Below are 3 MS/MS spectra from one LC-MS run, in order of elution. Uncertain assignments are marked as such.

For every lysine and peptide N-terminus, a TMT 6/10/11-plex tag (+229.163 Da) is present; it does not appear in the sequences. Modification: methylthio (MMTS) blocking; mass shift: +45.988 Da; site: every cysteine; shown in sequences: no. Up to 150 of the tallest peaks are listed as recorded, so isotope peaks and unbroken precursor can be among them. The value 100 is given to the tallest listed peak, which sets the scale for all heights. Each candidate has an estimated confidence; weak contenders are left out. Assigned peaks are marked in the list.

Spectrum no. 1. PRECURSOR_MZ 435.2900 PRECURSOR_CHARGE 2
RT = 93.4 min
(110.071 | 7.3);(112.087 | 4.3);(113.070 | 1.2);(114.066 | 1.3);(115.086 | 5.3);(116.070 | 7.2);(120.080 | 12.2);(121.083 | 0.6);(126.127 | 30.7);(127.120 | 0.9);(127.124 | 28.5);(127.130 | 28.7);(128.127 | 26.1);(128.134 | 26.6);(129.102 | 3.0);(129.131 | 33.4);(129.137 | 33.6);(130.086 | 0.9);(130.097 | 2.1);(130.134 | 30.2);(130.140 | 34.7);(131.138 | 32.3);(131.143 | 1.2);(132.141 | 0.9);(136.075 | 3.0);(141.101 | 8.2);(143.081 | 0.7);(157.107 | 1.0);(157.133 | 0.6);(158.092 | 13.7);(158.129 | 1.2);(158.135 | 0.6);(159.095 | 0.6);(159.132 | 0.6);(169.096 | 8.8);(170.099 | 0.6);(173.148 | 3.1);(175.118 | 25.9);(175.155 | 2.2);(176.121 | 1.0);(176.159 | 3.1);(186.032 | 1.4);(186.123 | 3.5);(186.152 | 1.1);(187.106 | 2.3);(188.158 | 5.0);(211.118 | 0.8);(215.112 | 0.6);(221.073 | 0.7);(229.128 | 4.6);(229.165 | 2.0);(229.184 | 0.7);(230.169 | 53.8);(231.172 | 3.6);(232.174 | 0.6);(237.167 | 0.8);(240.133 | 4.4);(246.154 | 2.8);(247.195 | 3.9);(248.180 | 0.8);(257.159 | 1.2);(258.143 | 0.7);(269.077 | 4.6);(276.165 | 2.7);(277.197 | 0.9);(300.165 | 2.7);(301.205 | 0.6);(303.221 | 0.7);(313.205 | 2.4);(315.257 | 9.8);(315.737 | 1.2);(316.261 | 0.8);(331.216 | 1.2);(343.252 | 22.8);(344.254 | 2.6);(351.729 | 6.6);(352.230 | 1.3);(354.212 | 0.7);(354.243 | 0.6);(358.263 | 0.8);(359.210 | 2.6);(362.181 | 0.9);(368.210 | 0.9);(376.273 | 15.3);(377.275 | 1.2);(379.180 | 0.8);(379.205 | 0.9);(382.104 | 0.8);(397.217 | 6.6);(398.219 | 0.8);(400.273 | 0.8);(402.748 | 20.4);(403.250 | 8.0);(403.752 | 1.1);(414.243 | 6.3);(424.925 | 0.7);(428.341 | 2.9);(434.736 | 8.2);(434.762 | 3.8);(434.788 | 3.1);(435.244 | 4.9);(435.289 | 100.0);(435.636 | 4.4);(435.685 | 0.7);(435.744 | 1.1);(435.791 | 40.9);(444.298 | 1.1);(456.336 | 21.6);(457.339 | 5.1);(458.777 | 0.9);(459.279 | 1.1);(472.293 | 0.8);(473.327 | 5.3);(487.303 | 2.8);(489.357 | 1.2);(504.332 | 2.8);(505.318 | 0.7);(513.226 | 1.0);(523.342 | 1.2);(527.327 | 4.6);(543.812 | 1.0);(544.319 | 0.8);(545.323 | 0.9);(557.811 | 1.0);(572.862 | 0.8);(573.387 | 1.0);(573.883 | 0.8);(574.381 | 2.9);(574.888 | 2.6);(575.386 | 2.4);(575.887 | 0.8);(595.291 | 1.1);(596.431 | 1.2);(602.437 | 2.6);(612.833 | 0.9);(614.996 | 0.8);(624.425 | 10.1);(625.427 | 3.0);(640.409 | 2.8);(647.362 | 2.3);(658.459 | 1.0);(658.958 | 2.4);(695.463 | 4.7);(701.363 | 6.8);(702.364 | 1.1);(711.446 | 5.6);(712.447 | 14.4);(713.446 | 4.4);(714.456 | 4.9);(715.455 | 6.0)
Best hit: none found

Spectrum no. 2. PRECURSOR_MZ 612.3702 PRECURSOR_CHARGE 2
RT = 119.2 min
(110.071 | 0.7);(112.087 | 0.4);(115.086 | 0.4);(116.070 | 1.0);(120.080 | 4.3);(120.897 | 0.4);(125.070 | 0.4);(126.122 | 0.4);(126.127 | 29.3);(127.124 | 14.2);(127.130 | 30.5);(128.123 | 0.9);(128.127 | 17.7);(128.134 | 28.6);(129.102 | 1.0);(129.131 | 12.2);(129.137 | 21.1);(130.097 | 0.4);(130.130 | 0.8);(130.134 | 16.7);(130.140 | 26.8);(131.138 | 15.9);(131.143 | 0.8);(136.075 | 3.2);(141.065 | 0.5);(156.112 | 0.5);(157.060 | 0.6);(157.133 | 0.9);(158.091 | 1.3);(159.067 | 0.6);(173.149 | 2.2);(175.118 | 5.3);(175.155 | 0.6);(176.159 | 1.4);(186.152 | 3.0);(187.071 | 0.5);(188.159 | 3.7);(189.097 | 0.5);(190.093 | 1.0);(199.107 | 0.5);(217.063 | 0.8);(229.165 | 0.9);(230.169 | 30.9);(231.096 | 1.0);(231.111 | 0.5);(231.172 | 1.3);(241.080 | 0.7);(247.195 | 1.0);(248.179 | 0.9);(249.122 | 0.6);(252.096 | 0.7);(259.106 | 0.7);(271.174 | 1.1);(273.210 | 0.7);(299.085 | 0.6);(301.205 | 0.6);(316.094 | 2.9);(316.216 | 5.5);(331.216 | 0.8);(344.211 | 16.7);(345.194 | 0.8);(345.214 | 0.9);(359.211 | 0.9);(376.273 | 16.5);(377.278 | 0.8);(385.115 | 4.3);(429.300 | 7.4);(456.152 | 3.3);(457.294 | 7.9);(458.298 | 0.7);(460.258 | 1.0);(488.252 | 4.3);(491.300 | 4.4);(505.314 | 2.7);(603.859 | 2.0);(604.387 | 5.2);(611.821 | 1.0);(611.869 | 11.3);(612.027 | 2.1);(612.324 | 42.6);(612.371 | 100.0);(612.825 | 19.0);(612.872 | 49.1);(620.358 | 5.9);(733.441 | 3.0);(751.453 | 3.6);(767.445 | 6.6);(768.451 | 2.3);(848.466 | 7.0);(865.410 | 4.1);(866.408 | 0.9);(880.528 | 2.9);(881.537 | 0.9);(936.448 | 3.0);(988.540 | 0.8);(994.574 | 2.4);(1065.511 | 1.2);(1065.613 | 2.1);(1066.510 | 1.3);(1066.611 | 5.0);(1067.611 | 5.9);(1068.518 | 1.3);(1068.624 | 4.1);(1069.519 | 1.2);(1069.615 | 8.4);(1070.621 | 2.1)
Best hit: none found

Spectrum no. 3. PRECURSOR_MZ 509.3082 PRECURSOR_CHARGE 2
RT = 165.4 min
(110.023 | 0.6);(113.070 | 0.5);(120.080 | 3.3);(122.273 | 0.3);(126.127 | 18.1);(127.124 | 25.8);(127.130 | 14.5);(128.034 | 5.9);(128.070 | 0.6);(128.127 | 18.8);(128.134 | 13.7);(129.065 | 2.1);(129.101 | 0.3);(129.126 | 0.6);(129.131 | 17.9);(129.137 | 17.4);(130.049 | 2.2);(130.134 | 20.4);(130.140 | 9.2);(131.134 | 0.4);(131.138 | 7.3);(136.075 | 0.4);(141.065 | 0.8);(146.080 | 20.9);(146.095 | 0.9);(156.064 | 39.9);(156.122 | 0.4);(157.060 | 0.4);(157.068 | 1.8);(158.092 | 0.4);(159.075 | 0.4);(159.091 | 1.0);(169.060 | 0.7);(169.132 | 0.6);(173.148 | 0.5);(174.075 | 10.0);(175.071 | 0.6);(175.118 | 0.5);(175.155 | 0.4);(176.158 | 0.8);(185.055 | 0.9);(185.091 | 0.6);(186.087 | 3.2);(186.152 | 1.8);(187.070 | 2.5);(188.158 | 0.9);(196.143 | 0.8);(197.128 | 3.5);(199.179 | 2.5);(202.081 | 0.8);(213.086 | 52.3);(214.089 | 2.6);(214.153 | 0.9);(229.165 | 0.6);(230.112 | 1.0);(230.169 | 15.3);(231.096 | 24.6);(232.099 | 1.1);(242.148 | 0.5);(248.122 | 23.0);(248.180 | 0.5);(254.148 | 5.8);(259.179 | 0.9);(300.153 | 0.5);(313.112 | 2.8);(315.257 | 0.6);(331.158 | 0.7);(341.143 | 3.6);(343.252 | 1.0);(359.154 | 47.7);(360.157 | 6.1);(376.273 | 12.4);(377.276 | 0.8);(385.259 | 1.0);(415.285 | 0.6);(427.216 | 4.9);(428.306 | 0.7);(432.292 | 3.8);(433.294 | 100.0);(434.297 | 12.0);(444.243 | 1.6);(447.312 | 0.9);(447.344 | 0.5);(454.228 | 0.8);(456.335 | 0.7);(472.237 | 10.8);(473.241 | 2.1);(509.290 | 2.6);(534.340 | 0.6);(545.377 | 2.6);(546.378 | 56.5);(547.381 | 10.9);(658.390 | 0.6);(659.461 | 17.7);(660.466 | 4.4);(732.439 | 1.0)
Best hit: unknown

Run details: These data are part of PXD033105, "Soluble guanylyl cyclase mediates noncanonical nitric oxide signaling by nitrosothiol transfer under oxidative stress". Species in the dataset: Mus musculus and Rattus norvegicus. The study asks how soluble guanylyl cyclase (GC1) alpha subunit transfers nitrosothiols to other proteins (transnitrosation) under oxidative stress, including to oxidized thioredoxin 1 and RhoA. Cysteine S-nitrosation targets were identified by TMT-labelled quantitative proteomics with biotin-switch enrichment of modified peptides. For digestion, trypsin was used. Spectra from Q Exactive HF.